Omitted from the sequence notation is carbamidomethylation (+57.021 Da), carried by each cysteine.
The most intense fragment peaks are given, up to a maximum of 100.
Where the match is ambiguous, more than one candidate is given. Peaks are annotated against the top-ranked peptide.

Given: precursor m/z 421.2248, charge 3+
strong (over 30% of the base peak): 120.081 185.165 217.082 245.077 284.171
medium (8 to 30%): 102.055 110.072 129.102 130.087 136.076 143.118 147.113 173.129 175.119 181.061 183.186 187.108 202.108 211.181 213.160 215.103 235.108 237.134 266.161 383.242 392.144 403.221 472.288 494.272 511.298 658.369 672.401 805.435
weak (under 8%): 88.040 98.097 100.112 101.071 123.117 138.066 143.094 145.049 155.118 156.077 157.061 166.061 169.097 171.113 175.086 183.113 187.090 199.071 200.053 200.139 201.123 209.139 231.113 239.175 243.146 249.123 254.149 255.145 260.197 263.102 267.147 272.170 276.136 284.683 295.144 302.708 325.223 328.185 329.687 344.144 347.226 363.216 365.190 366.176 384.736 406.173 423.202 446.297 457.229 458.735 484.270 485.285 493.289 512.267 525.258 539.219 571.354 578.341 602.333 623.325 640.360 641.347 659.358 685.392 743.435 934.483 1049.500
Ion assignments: imm(D) 88.040 | imm(Q) 101.071 | imm(E) 102.055 | imm(H) 110.072 | imm(F) 120.081 | y1-H2O 129.102 | y1-NH3 130.087 | y1 147.113 | a2 185.165 | VD-CO internal 187.108 | VH-CO internal 209.139 | b2 213.160 | VD internal 215.103 | DE-CO internal 217.082 | VH internal 237.134 | DE internal 245.077 | y2-H2O 266.161 | y2-NH3 267.147 | FQ internal 276.136 | y2 284.171 | FF internal 295.144 | b3 328.185 | y5 2+ 329.687 | VDE internal 344.144 | QVH internal 365.190 | y3 383.242 | DEF internal 392.144 | y6 2+ 403.221 | FFQ internal 423.202 | b4 457.229 | y7-H2O 2+ 458.735 | y4-H2O 493.289 | y4-NH3 494.272 | y4 511.298 | y8 2+ 525.258 | y5-NH3 641.347 | y5 658.369 | y6 805.435 | y7 934.483 | y8 1049.500
Peptide call: LVDEFFQVHK
Estimated confidence: 0.99
PTMs: none | Elemental formula: C60H88N14O16 | Precursor mass error: +1.8 ppm | Protein match: V-type proton ATPase 116 kDa subunit a 4 (vha-7, B2MZD0) | Protein positions: 425-434 | Precursor neutral mass: 1260.653 Da

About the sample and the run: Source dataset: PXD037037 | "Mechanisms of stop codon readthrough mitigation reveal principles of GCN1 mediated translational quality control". Species in the dataset: Caenorhabditis elegans and Homo sapiens. Peptides were generated by digestion with trypsin. Measured on Q Exactive HF (HCD).